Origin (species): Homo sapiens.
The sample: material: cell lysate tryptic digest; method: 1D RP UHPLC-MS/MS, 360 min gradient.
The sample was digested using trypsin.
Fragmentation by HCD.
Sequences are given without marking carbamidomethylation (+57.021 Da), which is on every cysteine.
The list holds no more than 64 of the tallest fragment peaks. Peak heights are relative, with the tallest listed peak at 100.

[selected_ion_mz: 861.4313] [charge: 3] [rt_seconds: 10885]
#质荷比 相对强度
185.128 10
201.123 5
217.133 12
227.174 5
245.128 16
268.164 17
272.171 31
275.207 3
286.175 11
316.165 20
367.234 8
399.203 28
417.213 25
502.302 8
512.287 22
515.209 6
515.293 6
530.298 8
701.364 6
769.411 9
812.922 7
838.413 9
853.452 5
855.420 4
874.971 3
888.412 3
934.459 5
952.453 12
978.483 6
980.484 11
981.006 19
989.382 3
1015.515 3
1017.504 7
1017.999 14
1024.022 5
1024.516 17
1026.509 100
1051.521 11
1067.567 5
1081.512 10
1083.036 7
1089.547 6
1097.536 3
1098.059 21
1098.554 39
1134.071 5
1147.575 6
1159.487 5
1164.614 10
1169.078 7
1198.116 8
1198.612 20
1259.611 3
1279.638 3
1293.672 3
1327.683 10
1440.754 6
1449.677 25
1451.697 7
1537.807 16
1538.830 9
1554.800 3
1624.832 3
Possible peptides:
1. PFATIPSNESPLYLVNHGESGPVR selected as M+1: 0.85
Backbone bonds with an ion: 15 of 23; Species: Homo sapiens
Fragment assignments: 217.133 a2; 245.128 b2; 268.164 int ATI-H2O; 286.175 int ATI; 316.165 b3; 399.203 b4-H2O; 417.213 b4; 502.302 a5; 512.287 b5-H2O; 515.209 int PSNES; 515.293 y5; 530.298 b5; 701.364 y7; 769.411 y14^2+; 812.922 y15^2+; 838.413 y8; 855.420 parent-NH3^3+; 934.459 y17^2+; 952.453 y9; 1017.504 y19-H2O^2+; 1017.999 y19-NH3^2+; 1026.509 y19^2+; 1051.521 y10; 1083.036 y20^2+; 1097.536 b21-NH3^2+; 1147.575 y11-NH3; 1164.614 y11; 1169.078 y22^2+; 1327.683 y12; 1440.754 y13; 1537.807 y14; 1624.832 y15